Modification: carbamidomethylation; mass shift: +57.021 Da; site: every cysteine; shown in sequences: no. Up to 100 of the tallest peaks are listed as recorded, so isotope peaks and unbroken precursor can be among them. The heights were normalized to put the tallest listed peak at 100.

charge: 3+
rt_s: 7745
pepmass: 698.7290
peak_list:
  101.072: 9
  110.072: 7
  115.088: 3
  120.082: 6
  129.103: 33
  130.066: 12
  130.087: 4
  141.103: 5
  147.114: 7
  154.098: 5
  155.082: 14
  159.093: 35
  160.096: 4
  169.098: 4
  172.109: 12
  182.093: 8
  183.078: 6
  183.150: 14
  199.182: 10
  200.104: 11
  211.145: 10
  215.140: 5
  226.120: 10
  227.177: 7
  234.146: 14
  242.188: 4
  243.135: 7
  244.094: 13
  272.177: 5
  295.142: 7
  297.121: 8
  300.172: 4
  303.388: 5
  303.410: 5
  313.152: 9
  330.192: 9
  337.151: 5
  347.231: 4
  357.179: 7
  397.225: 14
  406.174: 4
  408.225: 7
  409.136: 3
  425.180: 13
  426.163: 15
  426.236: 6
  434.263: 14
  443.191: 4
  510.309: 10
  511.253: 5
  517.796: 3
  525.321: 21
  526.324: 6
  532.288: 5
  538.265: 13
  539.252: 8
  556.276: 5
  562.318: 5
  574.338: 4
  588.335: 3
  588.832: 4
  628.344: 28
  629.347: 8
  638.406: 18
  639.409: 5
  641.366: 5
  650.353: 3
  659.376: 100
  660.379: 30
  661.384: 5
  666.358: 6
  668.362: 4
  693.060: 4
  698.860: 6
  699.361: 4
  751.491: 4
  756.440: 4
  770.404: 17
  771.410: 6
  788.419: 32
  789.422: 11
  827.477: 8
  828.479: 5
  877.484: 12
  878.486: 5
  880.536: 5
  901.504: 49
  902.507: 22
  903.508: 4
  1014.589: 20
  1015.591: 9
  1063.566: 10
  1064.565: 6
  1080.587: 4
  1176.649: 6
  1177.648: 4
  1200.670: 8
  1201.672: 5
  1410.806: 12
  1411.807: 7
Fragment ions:
147.114 → y1+
234.146 → y2+
347.231 → y3+
434.263 → y4+
562.318 → y5+
659.376 → y6+
330.192 → y6++
788.419 → y7+
901.504 → y8+
1014.589 → y9+
1200.670 → y10+
1410.806 → y12+
200.104 → b2+
443.191 → b4+
556.276 → b5+
1080.587 → b9+
129.103 → y1-H2O+
130.087 → y1-NH3+
641.366 → y6-H2O+
770.404 → y7-H2O+
182.093 → b2-H2O+
183.078 → b2-NH3+
297.121 → b3-NH3+
425.180 → b4-H2O+
426.163 → b4-NH3+
538.265 → b5-H2O+
539.252 → b5-NH3+
666.358 → b6-H2O+
877.484 → b8-NH3+
1063.566 → b9-NH3+
532.288 → b9-NH3++
1176.649 → b10-NH3+
588.335 → b10-H2O++
588.832 → b10-NH3++
101.072 → a1+
172.109 → a2+
183.150 → int. PL-CO
199.182 → int. LL-CO
211.145 → int. PL
215.140 → int. EI-CO
226.120 → int. PQ
227.177 → int. LL
242.188 → int. IK
243.135 → int. EI
244.094 → int. NE
272.177 → int. LW-CO
295.142 → int. PQS-H2O
300.172 → int. LW
313.152 → int. PQS
357.179 → int. NEI
397.225 → int. PLW
426.236 → int. PQSI
510.309 → int. PLWL
525.321 → int. KPLW
159.093 → imm W
160.096 → imm W 13C
526.324 → int. KPLW 13C
660.379 → y6+ 13C
661.384 → y6+ 13C2
771.410 → y7-H2O+ 13C
789.422 → y7+ 13C
878.486 → b8-NH3+ 13C
902.507 → y8+ 13C
903.508 → y8+ 13C2
1015.591 → y9+ 13C
1064.565 → b9-NH3+ 13C
1177.648 → b10-NH3+ 13C
1201.672 → y10+ 13C
1411.807 → y12+ 13C
Likeliest peptide: QANEIKPLWLLEPQSISK (confident)
Molecular formula: C96H156N24O28
Monoisotopic mass: 2093.1521 Da
Share of listed intensity explained: 80%
Cleavages seen: 14 of 17
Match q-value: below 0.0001
From protein: Heat shock protein 75 kDa, mitochondrial (Trap1, A1Z6L9)
Protein positions: 279-296
Taxon: Drosophila melanogaster
Residues the ladder does not order: Q1-A2, N3-E4, P7-L8

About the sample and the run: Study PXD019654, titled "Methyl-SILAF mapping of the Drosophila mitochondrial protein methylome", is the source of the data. The sample analysed here came from Drosophila melanogaster. The enzyme used for digestion was trypsin. Fragmentation was done with HCD.